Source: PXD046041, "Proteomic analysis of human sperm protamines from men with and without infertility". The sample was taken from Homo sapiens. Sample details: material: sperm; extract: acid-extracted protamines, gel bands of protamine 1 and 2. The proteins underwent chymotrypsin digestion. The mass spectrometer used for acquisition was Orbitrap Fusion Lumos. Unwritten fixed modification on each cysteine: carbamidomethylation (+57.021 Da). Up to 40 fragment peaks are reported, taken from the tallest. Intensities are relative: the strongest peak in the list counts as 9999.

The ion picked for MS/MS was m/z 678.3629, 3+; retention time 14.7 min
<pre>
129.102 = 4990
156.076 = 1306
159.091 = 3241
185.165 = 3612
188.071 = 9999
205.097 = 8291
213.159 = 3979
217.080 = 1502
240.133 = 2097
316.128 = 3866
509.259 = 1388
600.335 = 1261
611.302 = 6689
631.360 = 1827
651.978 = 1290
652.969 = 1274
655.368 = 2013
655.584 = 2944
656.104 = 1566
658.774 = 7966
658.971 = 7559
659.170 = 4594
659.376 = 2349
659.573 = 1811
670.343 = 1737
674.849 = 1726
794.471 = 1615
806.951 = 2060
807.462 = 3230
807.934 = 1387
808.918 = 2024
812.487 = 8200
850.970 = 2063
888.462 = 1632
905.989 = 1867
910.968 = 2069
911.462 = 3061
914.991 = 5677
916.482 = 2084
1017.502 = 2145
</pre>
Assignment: IVVEKKDPKKTCSVSEW
Confidence: 90%
Mods: only the fixed ones
Calculated monoisotopic mass: 2032.0663 Da
Mass error: +0.3 ppm
Explained intensity: 42%
Bond coverage: 4 of 16
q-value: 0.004
Matched peaks: 205.097 (y1); 611.302 (y10^2+); 910.968 (y15^2+); 213.159 (b2); 812.487 (b7); 806.951 (b14^2+); 914.991 (b16^2+); 316.128 (y2-H2O); 794.471 (b7-H2O); 905.989 (b16-H2O^2+); 185.165 (a2); 159.091 (W immonium); 911.462 (y15^2+ 13C)